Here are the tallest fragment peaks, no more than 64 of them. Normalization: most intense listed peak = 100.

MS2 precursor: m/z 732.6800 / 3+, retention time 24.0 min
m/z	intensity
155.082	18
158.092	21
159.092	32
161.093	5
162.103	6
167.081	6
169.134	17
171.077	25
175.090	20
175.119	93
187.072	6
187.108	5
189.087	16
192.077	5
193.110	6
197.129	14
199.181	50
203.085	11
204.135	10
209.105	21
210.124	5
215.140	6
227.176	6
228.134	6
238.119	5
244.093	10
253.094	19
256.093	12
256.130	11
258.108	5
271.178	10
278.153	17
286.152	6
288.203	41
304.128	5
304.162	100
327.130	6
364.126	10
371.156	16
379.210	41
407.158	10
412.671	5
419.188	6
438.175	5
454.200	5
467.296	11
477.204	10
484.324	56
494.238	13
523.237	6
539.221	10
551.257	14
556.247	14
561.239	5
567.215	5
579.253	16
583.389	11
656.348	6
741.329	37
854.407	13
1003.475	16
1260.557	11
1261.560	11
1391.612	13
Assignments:
m/z 304.162: y2
m/z 175.119: y1
m/z 199.181: a2
m/z 741.329: y6
m/z 158.092: y1-NH3
m/z 579.253: PGTDAH internal
m/z 371.156: PGTD internal
m/z 556.247: y4
m/z 854.407: y7
m/z 1391.612: y11
m/z 1261.560: y10 13C
m/z 1260.557: y10
m/z 256.130: PGT internal
m/z 539.221: y4-NH3
m/z 407.158: NEY internal
m/z 419.188: y3
m/z 286.152: y2-H2O
m/z 227.176: b2
m/z 438.175: GQHD internal
m/z 238.119: PGT-H2O internal
Possible identities:
- IIPGTDAHMNEYIGQHDER (high)
Formula: C93H142N28O32S
Taxon: Homo sapiens
Precursor neutral mass: 2195.018 Da
Residues the ladder does not order: P3-H8, N10-Y12, G14-Q15

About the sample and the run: The biological source of the sample is Homo sapiens. Conditions of this sample: material: urinary exosomes. Fragmentation was carried out by HCD.